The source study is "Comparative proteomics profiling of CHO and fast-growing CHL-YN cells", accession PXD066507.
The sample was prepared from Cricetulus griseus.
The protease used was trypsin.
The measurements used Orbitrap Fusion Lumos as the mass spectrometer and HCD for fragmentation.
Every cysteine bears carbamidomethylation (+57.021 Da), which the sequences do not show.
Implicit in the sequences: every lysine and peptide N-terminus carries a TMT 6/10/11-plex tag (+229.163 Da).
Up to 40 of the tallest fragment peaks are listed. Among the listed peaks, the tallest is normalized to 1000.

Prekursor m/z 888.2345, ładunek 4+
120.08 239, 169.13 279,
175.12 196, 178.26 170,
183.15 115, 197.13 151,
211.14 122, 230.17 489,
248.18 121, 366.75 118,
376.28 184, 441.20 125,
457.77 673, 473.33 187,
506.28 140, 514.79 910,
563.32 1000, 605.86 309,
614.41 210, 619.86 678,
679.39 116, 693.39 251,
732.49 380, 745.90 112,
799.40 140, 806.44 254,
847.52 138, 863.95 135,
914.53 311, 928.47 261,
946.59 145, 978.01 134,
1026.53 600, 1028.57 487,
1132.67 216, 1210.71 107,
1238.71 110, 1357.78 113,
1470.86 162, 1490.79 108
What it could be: {"RATLQDNPLFLPVEDTSYQWVDSLKR": "99%"}
Mods: only the fixed ones
Formula: C155[13C]8H255N39[15N]2O47
Theoretical neutral mass: 3548.9033 Da
Precursor mass error: +1.6 ppm
Intensity explained: 82%
Bonds covered: 15 of 25
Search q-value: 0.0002
Precursor neutral mass: 3548.909 Da
Order not shown by the fragments: R1-D6, T16-Q19, S23-K25
Interpreted peaks:
- b8++, 563.32
- b7++, 514.79
- b9++, 619.86
- b6++, 457.77
- y15++, 1026.53
- whole tag, 230.17
- b7, 1028.57
- y4, 732.49
- b6, 914.53
- int. PV-CO, 169.13
- y13++, 928.47
- y11++, 806.44
- b10++, 693.39
- Imm-F, 120.08
- y7, 1132.67
- y1, 175.12
- int. PV, 197.13
- y6, 946.59
- b7-NH3++, 506.28
- y5, 847.52
- y12++, 863.95
- y14++, 978.01
- int. PVED, 441.20
- int. PL, 211.14
- y4++, 366.75
- int. PL-CO, 183.15
- b9, 1238.71
- a9, 1210.71